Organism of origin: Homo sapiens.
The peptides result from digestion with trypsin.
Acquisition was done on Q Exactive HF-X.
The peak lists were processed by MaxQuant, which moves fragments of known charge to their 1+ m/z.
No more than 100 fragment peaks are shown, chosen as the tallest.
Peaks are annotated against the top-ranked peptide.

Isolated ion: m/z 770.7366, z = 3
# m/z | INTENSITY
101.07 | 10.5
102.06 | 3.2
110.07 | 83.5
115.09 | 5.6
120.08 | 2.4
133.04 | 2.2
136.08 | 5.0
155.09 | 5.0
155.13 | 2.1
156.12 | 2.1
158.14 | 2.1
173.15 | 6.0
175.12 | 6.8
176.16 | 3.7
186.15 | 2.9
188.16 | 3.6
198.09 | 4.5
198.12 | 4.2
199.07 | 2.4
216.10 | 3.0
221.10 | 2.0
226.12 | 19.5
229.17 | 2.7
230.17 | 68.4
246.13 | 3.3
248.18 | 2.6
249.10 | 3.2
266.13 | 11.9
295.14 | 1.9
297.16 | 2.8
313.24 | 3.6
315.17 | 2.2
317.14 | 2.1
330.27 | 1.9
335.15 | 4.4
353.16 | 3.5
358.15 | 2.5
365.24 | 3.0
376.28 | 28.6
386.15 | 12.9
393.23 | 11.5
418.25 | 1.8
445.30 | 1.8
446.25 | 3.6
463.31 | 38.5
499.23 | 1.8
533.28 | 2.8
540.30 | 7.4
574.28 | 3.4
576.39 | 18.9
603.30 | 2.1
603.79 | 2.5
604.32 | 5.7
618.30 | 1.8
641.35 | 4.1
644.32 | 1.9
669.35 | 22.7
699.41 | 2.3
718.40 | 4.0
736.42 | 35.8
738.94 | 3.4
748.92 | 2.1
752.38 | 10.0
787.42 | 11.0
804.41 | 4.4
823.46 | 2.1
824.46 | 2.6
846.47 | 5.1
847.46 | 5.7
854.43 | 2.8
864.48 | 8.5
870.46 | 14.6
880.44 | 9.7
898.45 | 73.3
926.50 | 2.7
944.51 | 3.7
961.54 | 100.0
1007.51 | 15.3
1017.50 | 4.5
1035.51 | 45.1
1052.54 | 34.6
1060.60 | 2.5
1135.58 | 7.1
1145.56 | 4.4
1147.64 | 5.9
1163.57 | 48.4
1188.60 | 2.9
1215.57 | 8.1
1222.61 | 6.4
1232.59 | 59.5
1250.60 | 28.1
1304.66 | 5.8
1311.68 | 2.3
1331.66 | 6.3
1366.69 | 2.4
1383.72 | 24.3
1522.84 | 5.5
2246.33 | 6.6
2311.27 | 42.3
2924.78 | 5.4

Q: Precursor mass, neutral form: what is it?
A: Multiplying (m/z − 1.00728) by 3 gives a neutral mass of 2309.188 Da.

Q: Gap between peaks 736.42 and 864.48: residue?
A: The two peaks differ by 128.06; this matches glutamine (Q), residue mass 128.06.

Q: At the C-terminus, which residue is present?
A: Residue: lysine (K).

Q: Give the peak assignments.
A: y1+ +K[TMT6plex] at 376.28, y2+ +S at 463.31, y3+ +L at 576.39, y4+ +C[Carbamidomethyl] at 736.42, y5+ +Q at 864.48, y6+ +P at 961.54, y7+ +V at 1060.60, y8+ +S at 1147.64, b1+ +[TMT6plex]-Y at 393.23, b2+ +F at 540.30, b3+ +E at 669.35, b5+ +TQ at 898.45, b6+ +H at 1035.51, b7+ +Q at 1163.57, b8+ +S at 1250.60, y2-H2O+ at 445.30, y5-H2O+ at 846.47, y5-NH3+ at 847.46, y6-NH3+ at 944.51, b4-H2O+ at 752.38, b5-H2O+ at 880.44, b6-H2O+ at 1017.50, b7-H2O+ at 1145.56, b8-H2O+ at 1232.59, b9-H2O+ at 1331.66, a1+ at 365.24, a3+ at 641.35, a5+ at 870.46, a6+ at 1007.51, a7+ at 1135.58, a8+ at 1222.61, internal-QS-H2O at 198.09, internal-PQ-CO at 198.12, internal-QS at 216.10, internal-PQ at 226.12, internal-QH at 266.13, internal-QSV-H2O at 297.16, internal-QSV at 315.17, internal-HQS-H2O at 335.15, internal-HQS at 353.16, internal-PQC[Carbamidomethyl] at 386.15, internal-PQC[Carbamidomethyl]L at 499.23, immonium Q at 101.07, immonium E at 102.06, immonium H at 110.07, immonium F at 120.08, immonium C(cam) at 133.04, immonium Y at 136.08, intact tag at 230.17

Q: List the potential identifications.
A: [TMT6plex]-YFETQHQSVPQC[Carbamidomethyl]LSK[TMT6plex]
How sure: 0.99

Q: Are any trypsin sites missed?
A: No.